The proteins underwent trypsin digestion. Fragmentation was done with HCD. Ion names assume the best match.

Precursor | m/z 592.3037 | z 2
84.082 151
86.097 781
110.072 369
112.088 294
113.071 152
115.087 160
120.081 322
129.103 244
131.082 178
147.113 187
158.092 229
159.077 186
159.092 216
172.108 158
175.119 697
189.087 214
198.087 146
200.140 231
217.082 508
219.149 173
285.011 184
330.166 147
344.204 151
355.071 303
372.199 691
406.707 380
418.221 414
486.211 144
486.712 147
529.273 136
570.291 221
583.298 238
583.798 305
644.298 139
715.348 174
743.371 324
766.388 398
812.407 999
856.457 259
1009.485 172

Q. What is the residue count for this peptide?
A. 11 residues.

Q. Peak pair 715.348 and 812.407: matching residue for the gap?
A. The residue matching the gap of 97.059 is proline (P), residue mass 97.053.

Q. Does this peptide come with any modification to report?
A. The answer is no.

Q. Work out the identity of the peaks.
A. 175.119 = y1 +R, 418.221 = y3 +WG, 715.348 = y6 +PAE, 812.407 = y7 +P, 406.707 = y7²⁺, 159.077 = b2 +GT, 372.199 = b4 +GR, 766.388 = b8, 1009.485 = b10 +WG, 158.092 = y1-NH3, 198.087 = b3-H2O, 131.082 = a2, 344.204 = a4, 583.298 = precursor-H2O²⁺, 112.088 = imm R-NH3, 159.092 = imm W, 583.798 = precursor-H2O²⁺ iso1

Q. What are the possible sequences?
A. GTGRPPAEWGR (confidence 0.99)

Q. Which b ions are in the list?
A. b2, b4, b8 and b10.

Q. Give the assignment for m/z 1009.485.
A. The peak at m/z 1009.485 is b10: the first 10 residues (GTGRPPAEWG), charge 1+.